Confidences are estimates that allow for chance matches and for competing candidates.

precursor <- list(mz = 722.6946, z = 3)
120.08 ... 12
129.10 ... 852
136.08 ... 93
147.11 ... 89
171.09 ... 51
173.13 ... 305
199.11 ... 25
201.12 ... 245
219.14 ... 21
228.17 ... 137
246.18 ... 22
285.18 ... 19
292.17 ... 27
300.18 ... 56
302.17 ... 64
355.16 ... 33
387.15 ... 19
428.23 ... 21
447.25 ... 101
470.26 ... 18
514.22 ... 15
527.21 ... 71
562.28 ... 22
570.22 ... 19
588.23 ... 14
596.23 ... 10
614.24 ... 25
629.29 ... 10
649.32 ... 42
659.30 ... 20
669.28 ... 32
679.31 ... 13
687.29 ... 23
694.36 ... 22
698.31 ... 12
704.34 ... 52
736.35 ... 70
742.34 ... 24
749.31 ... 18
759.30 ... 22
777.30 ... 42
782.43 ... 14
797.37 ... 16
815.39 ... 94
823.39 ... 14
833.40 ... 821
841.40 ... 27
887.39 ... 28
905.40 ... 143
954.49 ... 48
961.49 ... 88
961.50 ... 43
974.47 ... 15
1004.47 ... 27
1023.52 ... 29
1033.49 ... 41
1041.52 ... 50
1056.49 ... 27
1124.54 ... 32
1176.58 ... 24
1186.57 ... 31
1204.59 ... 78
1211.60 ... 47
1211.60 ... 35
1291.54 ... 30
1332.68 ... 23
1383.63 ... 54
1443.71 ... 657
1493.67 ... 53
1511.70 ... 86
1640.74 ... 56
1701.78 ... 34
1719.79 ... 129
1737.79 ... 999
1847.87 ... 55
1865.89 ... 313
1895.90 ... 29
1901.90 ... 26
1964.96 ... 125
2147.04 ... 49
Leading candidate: SIVKPEEGDSYKPSSDGGSVK
P(correct): 90%
Modified residues: none | Monoisotopic mass: 2165.0488 Da | Precursor mass error: +6.1 ppm | Matched intensity: 45% | Backbone bonds with an ion: 12 of 20 | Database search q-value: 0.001 | Measured neutral mass: 2165.062 Da | Peptide ends: one end was not made by the enzyme | Order taken from the database: S1-I2, V3-E7, G8-D9, G17-S19
Ions assigned:
147.11 → y(1)
246.18 → y(2)
447.25 → y(5)
562.28 → y(6)
649.32 → y(7)
736.35 → y(8)
833.40 → y(9)
961.49 → y(10)
1124.54 → y(11)
1211.60 → y(12)
1383.63 → y(14)
201.12 → b(2)
1719.79 → b(16)
129.10 → y(1)-H2O
228.17 → y(2)-H2O
815.39 → y(9)-H2O
974.47 → y(19)-H2O^2+
1701.78 → b(16)-H2O
173.13 → a(2)
387.15 → int. PSSD
136.08 → imm. Y

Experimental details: Digestion protease: trypsin.